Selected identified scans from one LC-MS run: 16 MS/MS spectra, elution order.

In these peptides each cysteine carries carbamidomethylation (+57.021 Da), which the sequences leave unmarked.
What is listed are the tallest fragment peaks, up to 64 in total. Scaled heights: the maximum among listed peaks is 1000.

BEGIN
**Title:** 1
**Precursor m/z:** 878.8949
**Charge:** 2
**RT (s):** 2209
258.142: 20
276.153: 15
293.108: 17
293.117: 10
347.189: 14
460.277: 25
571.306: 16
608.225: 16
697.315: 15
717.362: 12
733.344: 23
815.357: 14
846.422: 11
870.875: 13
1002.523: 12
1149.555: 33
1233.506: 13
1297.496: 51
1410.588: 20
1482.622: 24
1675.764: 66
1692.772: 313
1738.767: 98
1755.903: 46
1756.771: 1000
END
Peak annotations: [(276.153, "y2"), (347.189, "y3"), (460.277, "y4"), (846.422, "y7"), (1002.523, "y8"), (1149.555, "y9"), (697.315, "y11^2"), (293.117, "b2"), (608.225, "b5"), (1297.496, "b10"), (1410.588, "b11"), (258.142, "y2-H2O"), (571.306, "y5-H2O"), (1233.506, "b10-CH4SO"), (1756.771, "prec")]
Sequence: EYAEDM(ox)REQELAEK
How sure: 0.90
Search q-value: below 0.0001; From protein: Secretory component protein psh3 (psh3, Q9Y876); Observed mass: 1755.775 Da

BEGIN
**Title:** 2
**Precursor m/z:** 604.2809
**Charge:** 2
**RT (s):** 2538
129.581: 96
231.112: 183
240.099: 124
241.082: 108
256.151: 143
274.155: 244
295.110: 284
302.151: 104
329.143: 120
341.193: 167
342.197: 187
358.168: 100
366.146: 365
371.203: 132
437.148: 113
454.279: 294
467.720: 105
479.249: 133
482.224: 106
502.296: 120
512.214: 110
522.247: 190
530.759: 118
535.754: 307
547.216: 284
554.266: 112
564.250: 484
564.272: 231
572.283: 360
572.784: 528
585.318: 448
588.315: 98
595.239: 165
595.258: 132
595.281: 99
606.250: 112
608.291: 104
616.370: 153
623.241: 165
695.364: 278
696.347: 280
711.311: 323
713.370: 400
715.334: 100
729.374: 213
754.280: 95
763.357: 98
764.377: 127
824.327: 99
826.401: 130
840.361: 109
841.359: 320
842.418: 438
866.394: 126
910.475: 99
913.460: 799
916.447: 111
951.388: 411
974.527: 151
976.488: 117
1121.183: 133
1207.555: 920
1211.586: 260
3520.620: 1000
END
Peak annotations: [(341.193, "y3"), (454.279, "y4"), (585.318, "y5"), (713.370, "y6"), (842.418, "y7"), (913.460, "y8"), (530.759, "y9^2"), (295.110, "b2"), (366.146, "b3"), (623.241, "b5"), (754.280, "b6"), (696.347, "y6-NH3"), (522.247, "y9-NH3^2"), (231.112, "b2-CH4SO"), (302.151, "b3-CH4SO"), (572.283, "prec-CH4SO^2"), (595.281, "prec-H2O^2"), (1207.555, "prec"), (329.143, "int AEQ")]
Sequence: M(ox)FAEQMIGHK
How sure: 0.99
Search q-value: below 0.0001; From protein: Succinate--CoA ligase [ADP-forming] subunit beta, mitochondrial (SPCC1620.08, O94415); Observed mass: 1206.547 Da

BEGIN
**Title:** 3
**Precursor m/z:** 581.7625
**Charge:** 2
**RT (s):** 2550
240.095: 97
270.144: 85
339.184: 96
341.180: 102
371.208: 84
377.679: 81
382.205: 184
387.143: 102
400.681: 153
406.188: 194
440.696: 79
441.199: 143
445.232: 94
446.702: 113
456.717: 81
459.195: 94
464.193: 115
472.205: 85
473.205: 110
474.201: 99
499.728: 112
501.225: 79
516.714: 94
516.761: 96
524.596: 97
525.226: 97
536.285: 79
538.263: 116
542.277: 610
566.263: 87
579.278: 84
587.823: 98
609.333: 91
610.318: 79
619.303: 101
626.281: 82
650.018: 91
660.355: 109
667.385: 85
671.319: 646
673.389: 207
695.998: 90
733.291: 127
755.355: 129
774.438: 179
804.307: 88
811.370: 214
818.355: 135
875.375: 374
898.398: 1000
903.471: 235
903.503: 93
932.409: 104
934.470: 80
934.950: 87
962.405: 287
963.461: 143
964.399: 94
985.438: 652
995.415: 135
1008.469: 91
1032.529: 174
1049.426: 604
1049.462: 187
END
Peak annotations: [(542.277, "y4"), (671.319, "y5"), (818.355, "y6"), (875.375, "y7"), (962.405, "y8"), (1049.426, "y9"), (525.226, "y9^2"), (400.681, "y6-H2O^2"), (985.438, "y9-CH4SO"), (516.714, "y9-NH3^2"), (270.144, "b3-H2O"), (474.201, "b5-H2O")]
Sequence: ISSGM(ox)EGFYR
How sure: 0.99
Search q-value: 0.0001; From protein: Aminopeptidase 1 (ape1, Q9USX1); Observed mass: 1161.510 Da

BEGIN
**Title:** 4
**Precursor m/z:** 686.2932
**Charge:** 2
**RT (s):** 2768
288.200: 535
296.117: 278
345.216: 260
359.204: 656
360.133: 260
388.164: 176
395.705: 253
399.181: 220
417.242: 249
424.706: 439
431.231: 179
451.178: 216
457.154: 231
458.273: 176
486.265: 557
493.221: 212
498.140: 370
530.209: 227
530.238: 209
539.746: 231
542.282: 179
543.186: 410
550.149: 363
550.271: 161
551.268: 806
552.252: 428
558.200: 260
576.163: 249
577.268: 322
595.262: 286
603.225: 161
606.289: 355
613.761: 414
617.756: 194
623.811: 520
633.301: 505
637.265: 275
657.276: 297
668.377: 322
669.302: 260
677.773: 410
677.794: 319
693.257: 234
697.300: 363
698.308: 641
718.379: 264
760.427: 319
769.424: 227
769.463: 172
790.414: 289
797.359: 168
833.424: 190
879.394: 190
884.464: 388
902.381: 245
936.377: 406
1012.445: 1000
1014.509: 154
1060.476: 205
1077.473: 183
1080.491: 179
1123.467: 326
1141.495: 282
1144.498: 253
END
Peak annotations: [(288.200, "y2"), (550.271, "y4"), (697.300, "y5"), (1012.445, "y8"), (1141.495, "y9"), (360.133, "b3"), (486.265, "y4-CH4SO"), (633.301, "y5-CH4SO"), (833.424, "y7-CH4SO"), (879.394, "y7-H2O"), (1123.467, "y9-H2O"), (457.154, "b4-H2O"), (558.200, "b5-H2O"), (657.276, "b6-H2O"), (677.773, "prec-NH3^2")]
Sequence: TEEDTVM(ox)M(ox)DLR
How sure: 0.99
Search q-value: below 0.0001; From protein: Uncharacterized protein PYUK71.03c (SPAPYUK71.03c, Q9UT00); Observed mass: 1370.572 Da

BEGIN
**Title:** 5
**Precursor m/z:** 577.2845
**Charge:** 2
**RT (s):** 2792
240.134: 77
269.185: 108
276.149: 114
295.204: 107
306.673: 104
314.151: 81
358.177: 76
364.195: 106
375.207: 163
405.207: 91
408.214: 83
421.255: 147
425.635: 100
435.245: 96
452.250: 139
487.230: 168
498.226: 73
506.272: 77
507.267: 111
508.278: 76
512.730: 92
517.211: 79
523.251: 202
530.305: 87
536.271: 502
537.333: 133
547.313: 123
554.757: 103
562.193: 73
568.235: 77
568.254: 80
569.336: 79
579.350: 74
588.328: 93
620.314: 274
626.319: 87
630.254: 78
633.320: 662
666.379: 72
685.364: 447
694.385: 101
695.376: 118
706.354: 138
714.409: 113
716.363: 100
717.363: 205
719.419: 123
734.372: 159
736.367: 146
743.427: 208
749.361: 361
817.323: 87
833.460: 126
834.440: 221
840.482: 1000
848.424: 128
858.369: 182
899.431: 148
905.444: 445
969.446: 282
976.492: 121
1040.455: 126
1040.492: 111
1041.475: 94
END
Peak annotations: [(435.245, "y3"), (506.272, "y4"), (620.314, "y5"), (749.361, "y6"), (969.446, "y8"), (1040.492, "y9"), (405.207, "b4"), (685.364, "y6-CH4SO"), (848.424, "y7-CH4SO"), (905.444, "y8-CH4SO")]
Sequence: LAGYENAM(ox)LR
How sure: 0.90
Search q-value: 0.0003; From protein: Probable mannosyl-oligosaccharide glucosidase (SPAC6G10.09, O14255); Observed mass: 1152.554 Da

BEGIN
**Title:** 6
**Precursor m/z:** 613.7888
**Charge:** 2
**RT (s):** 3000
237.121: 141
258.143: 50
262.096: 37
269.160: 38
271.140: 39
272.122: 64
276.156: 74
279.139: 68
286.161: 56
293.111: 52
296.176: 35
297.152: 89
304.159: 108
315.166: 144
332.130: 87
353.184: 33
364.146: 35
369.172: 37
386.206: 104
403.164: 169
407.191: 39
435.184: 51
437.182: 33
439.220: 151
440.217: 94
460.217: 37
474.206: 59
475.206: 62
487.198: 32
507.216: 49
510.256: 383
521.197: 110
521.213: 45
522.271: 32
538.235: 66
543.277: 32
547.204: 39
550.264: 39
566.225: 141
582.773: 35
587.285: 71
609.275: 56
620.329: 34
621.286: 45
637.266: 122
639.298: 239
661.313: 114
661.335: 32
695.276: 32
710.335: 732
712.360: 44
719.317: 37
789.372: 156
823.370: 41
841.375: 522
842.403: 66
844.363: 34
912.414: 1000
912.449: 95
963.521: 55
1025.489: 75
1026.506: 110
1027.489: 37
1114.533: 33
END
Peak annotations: [(276.156, "y2"), (439.220, "y3"), (510.256, "y4"), (639.298, "y5"), (710.335, "y6"), (841.375, "y7"), (912.414, "y8"), (1025.489, "y9"), (315.166, "b3"), (386.206, "b4"), (258.143, "y2-H2O"), (621.286, "y5-H2O"), (823.370, "y7-H2O"), (297.152, "b3-H2O"), (272.122, "int AEA"), (293.111, "int YE"), (332.130, "int MAE"), (403.164, "int AMAE"), (435.184, "int AEAY")]
Sequence: NSIAMAEAYEK
How sure: 0.99
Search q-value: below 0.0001; From protein: Nucleolar protein 56 (nop56, O94514); Observed mass: 1225.563 Da

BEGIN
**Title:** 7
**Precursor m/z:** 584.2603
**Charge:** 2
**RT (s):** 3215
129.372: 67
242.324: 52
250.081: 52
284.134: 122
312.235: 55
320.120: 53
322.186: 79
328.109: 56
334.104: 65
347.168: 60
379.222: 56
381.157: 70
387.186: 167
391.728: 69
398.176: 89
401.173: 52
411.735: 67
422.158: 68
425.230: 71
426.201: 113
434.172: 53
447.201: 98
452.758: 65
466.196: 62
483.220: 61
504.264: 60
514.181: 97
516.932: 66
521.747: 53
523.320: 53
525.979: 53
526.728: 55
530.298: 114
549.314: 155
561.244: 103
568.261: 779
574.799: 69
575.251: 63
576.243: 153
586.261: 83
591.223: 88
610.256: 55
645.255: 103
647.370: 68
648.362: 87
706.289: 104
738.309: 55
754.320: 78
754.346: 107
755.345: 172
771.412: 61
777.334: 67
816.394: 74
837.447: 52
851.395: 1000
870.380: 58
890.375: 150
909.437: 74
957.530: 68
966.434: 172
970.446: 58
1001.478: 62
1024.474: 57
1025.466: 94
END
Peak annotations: [(568.261, "y4"), (754.346, "y5"), (851.395, "y6"), (426.201, "y6^2"), (483.220, "y7^2"), (387.186, "y3-H2O"), (575.251, "prec-H2O^2"), (422.158, "int YEE"), (447.201, "int PWY"), (561.244, "int NPWY"), (576.243, "int PWYE")]
Sequence: AMNPWYEEK
How sure: 0.95
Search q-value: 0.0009; From protein: Probable mitochondrial import receptor subunit tom40 (tom40, O13656); Observed mass: 1166.506 Da

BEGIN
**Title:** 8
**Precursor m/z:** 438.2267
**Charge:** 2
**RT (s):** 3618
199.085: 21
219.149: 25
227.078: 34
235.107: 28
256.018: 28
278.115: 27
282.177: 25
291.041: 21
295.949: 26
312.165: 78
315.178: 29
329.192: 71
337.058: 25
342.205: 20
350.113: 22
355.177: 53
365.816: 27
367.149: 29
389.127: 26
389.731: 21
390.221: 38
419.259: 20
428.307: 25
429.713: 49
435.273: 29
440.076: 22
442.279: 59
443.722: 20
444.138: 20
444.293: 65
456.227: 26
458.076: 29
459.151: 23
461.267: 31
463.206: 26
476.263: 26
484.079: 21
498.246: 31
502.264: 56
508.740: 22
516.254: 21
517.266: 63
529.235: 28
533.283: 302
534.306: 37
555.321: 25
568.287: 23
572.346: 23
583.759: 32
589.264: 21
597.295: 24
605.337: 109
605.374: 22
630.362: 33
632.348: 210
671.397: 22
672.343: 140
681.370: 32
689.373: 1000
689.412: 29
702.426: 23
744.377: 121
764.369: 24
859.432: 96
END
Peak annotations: [(329.192, "y3"), (476.263, "y4"), (533.283, "y5"), (632.348, "y6"), (689.373, "y7"), (312.165, "y3-NH3"), (516.254, "y5-NH3"), (672.343, "y7-NH3"), (315.178, "a3"), (429.713, "prec-NH3^2")]
Sequence: WGVGFGPR
How sure: 0.99
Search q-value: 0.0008; From protein: Rpb7-binding protein seb1 (seb1, Q9UTE3); Observed mass: 874.439 Da

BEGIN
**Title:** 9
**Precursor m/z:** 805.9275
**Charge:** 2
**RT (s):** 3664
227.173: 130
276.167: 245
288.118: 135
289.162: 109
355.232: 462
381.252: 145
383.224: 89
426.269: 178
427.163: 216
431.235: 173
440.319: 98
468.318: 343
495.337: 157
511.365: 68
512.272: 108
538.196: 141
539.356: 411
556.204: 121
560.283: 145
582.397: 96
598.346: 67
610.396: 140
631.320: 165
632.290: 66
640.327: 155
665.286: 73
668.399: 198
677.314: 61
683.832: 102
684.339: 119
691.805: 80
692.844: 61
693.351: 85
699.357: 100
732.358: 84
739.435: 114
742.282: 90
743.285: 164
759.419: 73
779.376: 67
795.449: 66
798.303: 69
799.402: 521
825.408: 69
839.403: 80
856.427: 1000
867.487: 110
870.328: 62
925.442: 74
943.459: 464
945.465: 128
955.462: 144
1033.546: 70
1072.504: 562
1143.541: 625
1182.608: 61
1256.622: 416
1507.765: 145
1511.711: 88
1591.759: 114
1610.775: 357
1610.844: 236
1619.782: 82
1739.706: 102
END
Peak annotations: [(289.162, "y2"), (431.235, "y4"), (560.283, "y5"), (631.320, "y6"), (799.402, "y8"), (856.427, "y9"), (943.459, "y10"), (1072.504, "y11"), (1143.541, "y12"), (1256.622, "y13"), (692.844, "y14^2"), (227.173, "b2"), (355.232, "b3"), (468.318, "b4"), (539.356, "b5"), (668.399, "b6"), (684.339, "y7-H2O"), (839.403, "y9-NH3"), (925.442, "y10-H2O"), (683.832, "y14-H2O^2"), (1610.844, "prec"), (288.118, "int AES"), (426.269, "int LQLA"), (693.351, "y14^2 isotope")]
Sequence: LLQLAESGPAAEAANR
How sure: 0.99
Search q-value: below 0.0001; From protein: Putative coatomer subunit alpha (SPBPJ4664.04, Q96WV5); Observed mass: 1609.840 Da

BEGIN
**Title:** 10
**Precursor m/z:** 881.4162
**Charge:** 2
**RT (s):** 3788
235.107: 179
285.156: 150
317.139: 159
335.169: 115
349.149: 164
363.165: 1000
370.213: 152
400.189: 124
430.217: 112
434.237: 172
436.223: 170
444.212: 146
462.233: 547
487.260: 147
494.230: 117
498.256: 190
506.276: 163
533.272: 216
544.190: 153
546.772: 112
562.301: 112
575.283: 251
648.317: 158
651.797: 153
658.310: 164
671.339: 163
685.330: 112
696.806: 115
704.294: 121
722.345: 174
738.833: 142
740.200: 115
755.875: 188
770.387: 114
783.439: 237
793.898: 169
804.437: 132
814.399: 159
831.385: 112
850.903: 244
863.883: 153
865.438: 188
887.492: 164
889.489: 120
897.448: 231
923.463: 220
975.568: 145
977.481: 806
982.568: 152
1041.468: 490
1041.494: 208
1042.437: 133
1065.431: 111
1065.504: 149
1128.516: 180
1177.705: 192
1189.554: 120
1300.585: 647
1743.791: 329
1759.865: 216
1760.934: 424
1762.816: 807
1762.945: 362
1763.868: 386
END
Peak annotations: [(1041.468, "y8"), (1128.516, "y9"), (1300.585, "y11"), (235.107, "b2"), (363.165, "b3"), (462.233, "b4"), (533.272, "b5"), (1189.554, "b11-NH3"), (335.169, "a3"), (434.237, "a4")]
Sequence: AYQVATSPQLM(ox)DFM(ox)K
How sure: 0.90
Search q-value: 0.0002; From protein: Oxysterol-binding protein homolog C2F12.05c (SPBC2F12.05c, O14340); Observed mass: 1760.818 Da

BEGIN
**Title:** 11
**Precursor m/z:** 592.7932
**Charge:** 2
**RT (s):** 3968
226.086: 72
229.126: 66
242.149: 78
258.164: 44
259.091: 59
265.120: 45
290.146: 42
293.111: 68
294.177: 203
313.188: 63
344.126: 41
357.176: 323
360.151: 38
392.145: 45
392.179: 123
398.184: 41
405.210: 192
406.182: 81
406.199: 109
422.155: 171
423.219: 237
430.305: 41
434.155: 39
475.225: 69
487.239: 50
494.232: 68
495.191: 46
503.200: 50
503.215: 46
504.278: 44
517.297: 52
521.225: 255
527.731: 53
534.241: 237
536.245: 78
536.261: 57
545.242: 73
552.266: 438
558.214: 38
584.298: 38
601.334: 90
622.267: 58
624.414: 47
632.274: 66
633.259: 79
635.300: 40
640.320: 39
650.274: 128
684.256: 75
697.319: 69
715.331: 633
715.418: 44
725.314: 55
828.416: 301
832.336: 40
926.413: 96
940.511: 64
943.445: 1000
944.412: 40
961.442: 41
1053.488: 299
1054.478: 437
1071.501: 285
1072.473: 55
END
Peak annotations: [(294.177, "y2"), (423.219, "y3"), (552.266, "y4"), (715.331, "y5"), (828.416, "y6"), (943.445, "y7"), (1071.501, "y8"), (536.261, "y8^2"), (242.149, "b2"), (357.176, "b3"), (405.210, "y3-H2O"), (406.199, "y3-NH3"), (697.319, "y5-H2O"), (926.413, "y7-NH3"), (1053.488, "y8-H2O"), (1054.478, "y8-NH3"), (527.731, "y8-NH3^2"), (259.091, "int EE"), (392.179, "int DLY"), (422.155, "int YEE"), (521.225, "int DLYE")]
Sequence: LQDLYEEFK
How sure: 0.99
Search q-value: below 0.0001; From protein: Putative cell signaling protein (SPAC32A11.02c, Q10327); Observed mass: 1183.572 Da

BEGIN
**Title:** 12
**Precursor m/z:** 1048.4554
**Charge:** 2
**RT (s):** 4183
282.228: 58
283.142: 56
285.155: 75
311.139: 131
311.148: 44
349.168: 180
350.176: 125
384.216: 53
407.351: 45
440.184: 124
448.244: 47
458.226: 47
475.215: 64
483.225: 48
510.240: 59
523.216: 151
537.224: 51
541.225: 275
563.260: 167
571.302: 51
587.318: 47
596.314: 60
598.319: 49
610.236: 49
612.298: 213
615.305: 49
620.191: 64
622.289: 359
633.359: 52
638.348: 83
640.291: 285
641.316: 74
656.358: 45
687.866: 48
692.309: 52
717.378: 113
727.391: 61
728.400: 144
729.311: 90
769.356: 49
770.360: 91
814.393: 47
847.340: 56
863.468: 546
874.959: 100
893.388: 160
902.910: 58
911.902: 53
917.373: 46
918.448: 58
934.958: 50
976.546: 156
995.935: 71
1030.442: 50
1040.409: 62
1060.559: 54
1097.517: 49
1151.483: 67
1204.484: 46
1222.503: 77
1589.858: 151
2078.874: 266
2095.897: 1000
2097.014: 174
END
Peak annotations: [(349.168, "y3"), (448.244, "y4"), (563.260, "y5"), (692.309, "y6"), (1151.483, "y10"), (1222.503, "y11"), (893.388, "y16^2"), (311.139, "b2"), (440.184, "b3"), (541.225, "b4"), (640.291, "b5"), (995.935, "b17^2"), (1204.484, "y11-H2O"), (523.216, "b4-H2O"), (622.289, "b5-H2O"), (769.356, "b6-H2O"), (283.142, "a2"), (2095.897, "prec"), (458.226, "int DVKD")]
Sequence: FYETVFSASNEEEDVKDS
How sure: 0.99
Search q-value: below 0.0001; From protein: Transcription initiation factor TFIID subunit 3 (taf3, Q9P6P0); Observed mass: 2094.896 Da

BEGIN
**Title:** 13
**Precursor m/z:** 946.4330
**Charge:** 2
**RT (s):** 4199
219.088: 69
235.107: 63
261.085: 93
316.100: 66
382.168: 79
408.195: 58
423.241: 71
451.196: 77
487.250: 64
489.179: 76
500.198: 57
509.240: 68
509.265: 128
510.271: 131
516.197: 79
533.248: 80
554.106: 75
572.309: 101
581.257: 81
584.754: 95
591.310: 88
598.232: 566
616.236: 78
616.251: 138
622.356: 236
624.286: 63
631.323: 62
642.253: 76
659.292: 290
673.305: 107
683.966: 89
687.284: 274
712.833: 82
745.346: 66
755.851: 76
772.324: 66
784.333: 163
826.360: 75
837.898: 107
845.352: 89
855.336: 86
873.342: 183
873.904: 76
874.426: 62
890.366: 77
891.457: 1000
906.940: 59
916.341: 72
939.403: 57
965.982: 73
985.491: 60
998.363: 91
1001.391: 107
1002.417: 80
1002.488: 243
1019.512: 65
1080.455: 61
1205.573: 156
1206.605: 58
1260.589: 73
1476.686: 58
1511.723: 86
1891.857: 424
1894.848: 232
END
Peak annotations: [(509.265, "y4"), (622.356, "y5"), (891.457, "y8"), (1019.512, "y9"), (510.271, "y9^2"), (1205.573, "y11"), (755.851, "y14^2"), (616.236, "b5"), (687.284, "b6"), (873.342, "b8"), (1001.391, "b9"), (874.426, "y8-NH3"), (1002.488, "y9-NH3"), (598.232, "b5-H2O"), (855.336, "b8-H2O"), (1080.455, "b10-H2O"), (845.352, "a8"), (1891.857, "prec"), (235.107, "int SF")]
Sequence: AM(ox)YSFAGEQPGDLSFQK
How sure: 0.90
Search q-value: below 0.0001; From protein: SH3 domain-containing protein PJ696.02 (SPAPJ696.02, Q9URW6); Observed mass: 1890.851 Da

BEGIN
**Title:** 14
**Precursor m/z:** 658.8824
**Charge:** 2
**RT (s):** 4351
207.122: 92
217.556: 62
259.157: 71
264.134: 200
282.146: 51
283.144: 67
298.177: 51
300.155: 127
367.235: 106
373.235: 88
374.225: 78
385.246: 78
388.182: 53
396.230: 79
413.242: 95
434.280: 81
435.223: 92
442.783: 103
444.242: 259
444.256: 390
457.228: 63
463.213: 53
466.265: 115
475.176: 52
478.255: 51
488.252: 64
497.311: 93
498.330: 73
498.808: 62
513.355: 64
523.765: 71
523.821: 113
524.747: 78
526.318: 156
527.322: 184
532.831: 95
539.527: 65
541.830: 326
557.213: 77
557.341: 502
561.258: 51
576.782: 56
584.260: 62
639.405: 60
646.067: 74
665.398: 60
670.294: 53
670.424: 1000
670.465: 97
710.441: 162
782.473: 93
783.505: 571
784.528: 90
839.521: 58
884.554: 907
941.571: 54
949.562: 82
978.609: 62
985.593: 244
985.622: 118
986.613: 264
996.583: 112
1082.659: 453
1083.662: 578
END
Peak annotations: [(444.256, "y4"), (557.341, "y5"), (670.424, "y6"), (783.505, "y7"), (884.554, "y8"), (442.783, "y8^2"), (985.593, "y9"), (1082.659, "y10"), (541.830, "y10^2"), (532.831, "y10-H2O^2"), (282.146, "int PTT-H2O"), (300.155, "int PTT"), (413.242, "int PTTL"), (639.405, "int PTTLIL"), (1083.662, "y10 isotope")]
Sequence: AYPTTLILAPTR
How sure: 0.99
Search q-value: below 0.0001; From protein: ATP-dependent RNA helicase ded1 (ded1, O13370); Observed mass: 1315.750 Da

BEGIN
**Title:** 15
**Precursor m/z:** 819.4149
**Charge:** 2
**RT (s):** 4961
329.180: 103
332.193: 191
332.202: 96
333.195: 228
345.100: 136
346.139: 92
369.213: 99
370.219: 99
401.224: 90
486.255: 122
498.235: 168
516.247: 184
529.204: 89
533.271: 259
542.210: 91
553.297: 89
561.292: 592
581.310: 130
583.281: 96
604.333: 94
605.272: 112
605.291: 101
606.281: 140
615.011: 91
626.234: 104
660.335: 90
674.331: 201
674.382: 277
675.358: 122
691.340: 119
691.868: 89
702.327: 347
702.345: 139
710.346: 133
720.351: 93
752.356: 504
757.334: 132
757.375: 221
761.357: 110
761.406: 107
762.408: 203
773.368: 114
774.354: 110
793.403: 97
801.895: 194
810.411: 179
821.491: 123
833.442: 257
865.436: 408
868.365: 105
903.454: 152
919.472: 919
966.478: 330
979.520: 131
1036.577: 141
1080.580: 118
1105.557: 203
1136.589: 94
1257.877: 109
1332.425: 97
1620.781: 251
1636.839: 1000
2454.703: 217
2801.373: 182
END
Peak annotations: [(561.292, "y5"), (674.382, "y6"), (761.406, "y7"), (919.472, "y9"), (1105.557, "y10"), (710.346, "y13^2"), (332.193, "b3"), (533.271, "b5"), (486.255, "y4-H2O"), (401.224, "b4-H2O"), (516.247, "b5-NH3"), (702.327, "b6-NH3"), (810.411, "prec-H2O^2"), (329.180, "int ASLG")]
Sequence: AFLSNWSASLGEEVK
How sure: 0.99
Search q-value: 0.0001; From protein: Very-long-chain 3-oxoacyl-CoA reductase (SPAC4G9.15, Q10245); Observed mass: 1636.815 Da

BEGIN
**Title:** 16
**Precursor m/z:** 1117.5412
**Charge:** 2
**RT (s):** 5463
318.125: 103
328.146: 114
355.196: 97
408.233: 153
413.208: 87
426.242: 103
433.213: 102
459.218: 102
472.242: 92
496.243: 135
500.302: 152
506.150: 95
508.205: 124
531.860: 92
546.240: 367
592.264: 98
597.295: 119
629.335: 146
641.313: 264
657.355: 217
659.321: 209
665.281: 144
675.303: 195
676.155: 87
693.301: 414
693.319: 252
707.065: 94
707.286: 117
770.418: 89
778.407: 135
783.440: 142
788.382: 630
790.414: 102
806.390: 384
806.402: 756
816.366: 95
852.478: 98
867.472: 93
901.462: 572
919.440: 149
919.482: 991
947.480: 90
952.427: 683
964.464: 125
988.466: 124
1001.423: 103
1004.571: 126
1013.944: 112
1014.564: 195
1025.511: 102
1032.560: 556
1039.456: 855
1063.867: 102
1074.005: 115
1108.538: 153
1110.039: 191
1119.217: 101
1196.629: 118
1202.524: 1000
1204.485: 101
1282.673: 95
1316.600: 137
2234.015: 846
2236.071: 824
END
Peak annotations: [(496.243, "y4"), (952.427, "y8"), (1039.456, "y9"), (1202.524, "y10"), (592.264, "b5"), (693.301, "b6"), (806.390, "b7"), (919.482, "b8"), (1032.560, "b9"), (1282.673, "b11"), (459.218, "b4-H2O"), (675.303, "b6-H2O"), (788.382, "b7-H2O"), (901.462, "b8-H2O"), (1014.564, "b9-H2O"), (1004.571, "a9"), (1108.538, "prec-H2O^2")]
Sequence: FLDTDTILIYSPETEYEGK
How sure: 0.90
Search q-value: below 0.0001; From protein: Protein atp12, mitochondrial (atp12, Q9UT16); Observed mass: 2233.068 Da

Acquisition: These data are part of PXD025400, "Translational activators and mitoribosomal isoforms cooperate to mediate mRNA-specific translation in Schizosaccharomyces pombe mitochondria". Organism: Schizosaccharomyces pombe 927. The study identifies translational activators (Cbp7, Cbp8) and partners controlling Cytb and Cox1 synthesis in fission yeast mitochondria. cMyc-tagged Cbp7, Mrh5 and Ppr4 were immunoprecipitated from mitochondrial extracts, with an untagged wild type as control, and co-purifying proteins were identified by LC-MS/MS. Experimental condition: material: mitochondria; extract: anti-cMyc immunoprecipitate. Proteins were digested with trypsin. The instrument used was timsTOF Pro.